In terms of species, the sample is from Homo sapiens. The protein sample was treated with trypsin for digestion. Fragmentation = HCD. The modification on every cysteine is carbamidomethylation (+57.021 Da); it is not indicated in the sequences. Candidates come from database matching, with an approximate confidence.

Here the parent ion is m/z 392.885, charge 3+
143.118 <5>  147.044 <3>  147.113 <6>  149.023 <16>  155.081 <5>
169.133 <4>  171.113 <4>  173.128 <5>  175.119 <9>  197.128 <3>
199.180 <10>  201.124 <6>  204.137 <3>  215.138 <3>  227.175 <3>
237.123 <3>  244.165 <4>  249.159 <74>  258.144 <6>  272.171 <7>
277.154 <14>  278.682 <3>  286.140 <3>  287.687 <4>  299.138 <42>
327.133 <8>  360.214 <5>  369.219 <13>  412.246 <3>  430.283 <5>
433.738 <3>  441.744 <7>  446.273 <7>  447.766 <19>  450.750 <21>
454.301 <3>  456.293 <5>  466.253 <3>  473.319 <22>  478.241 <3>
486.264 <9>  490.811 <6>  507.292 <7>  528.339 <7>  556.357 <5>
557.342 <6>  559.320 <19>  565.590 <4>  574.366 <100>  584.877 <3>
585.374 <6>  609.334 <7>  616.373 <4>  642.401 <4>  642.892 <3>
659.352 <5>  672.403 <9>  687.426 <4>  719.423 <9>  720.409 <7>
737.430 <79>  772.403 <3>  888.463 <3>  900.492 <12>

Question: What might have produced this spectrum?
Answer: YLYYTGRIK (prob. 99%)

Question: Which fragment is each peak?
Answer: 147.11 [y1]; 249.16 [a2]; 277.15 [b2]; 278.68 [y5-H2O++]; 287.69 [y5++]; 299.14 [internal-YY-CO]; 327.13 [internal-YY]; 360.21 [y6-H2O++]; 369.22 [y6++]; 441.74 [y7-H2O++]; 450.75 [y7++]; 456.29 [y4-NH3]; 473.32 [y4]; 478.24 [internal-YTGR]; 507.29 [y8++]; 556.36 [y5-H2O]; 557.34 [y5-NH3]; 574.37 [y5]; 719.42 [y6-H2O]; 720.41 [y6-NH3]; 737.43 [y6]; 900.49 [y7]

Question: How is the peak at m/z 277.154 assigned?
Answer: The peak at m/z 277.154 belongs to b2, i.e. the first 2 residues (YL), charge 1+.

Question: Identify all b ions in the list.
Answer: b2.

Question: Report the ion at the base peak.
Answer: The ion y5 accounts for m/z 574.366: the last 5 residues (TGRIK), charge 1+.